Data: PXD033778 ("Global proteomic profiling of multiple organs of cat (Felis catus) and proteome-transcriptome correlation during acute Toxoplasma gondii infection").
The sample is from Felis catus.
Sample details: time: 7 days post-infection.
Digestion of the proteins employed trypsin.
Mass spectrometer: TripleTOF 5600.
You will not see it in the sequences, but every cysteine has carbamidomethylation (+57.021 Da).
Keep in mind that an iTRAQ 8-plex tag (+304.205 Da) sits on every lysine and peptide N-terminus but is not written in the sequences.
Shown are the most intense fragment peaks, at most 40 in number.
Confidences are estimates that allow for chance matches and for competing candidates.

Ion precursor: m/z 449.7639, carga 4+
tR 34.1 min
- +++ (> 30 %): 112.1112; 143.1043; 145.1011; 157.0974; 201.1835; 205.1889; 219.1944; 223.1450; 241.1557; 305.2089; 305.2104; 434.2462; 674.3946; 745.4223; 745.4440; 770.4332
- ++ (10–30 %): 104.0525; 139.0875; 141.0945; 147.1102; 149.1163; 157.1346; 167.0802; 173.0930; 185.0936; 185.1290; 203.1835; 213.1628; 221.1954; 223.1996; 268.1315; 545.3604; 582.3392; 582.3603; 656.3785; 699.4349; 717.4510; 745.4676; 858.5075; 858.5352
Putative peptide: QAQILASEAEK
Assignment confidence: highly likely, 90%
Modified residues: only the fixed ones | Molecular formula: C64[13C]14H134N20[15N]2O25 | Error: -2.0 ppm | Intensity explained: 15% | Bonds covered: 3 of 10 | Source protein: Band 7 domain-containing protein (STOML2, A0ABI7WXV1) | Taxon: Felis catus
Assigned peaks:
y5^2+	434.2462
b4	745.4440
b5	858.5352
a4	717.4510
whole tag	305.2104